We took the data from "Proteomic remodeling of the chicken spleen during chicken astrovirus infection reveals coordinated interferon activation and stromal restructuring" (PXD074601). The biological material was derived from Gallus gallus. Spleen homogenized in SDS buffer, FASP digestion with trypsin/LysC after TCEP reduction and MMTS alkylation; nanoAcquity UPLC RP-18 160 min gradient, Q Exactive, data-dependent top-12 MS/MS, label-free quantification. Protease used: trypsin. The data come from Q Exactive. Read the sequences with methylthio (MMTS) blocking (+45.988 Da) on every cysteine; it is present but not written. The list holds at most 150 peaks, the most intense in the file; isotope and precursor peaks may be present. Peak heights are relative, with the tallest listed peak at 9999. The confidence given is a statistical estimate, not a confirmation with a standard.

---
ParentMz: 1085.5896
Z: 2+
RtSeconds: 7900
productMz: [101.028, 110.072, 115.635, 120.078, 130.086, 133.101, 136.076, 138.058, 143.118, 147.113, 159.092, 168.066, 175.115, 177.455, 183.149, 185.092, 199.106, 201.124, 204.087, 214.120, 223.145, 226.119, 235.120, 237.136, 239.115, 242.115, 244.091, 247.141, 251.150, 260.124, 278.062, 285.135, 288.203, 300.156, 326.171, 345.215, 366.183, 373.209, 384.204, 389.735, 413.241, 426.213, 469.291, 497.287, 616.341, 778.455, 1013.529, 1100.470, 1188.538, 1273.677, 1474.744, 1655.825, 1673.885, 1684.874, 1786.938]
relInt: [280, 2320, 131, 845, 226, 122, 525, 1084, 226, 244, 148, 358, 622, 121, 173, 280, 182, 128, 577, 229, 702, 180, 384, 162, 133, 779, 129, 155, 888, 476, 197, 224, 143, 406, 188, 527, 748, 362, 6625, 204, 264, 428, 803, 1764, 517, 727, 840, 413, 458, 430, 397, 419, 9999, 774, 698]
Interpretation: VFHLPTTTFIGGNESALPLR
Confidence in the match: good, 90%
Precursor mass error: +3.0 ppm | Matched intensity: 65% | Organism: Gallus gallus | Neutral mass: 2169.165 Da | Residues the ladder does not order: V1-F2, P5-T8, F9-I10, G11-P18, L19-R20
Explained peaks: H immonium 110.07, F immonium 120.08, internal-PT 199.11, internal-NE 244.09, b(2) 247.14, internal-HL 251.15, internal-FH 285.14, y(2) 288.20, internal-PTT 300.16, b(3) 384.20, a(4) 469.29, b(4) 497.29, y(10) 1013.53, y(12) 1273.68, b(16)-17 1655.83, y(16) 1673.89, y(17) 1786.94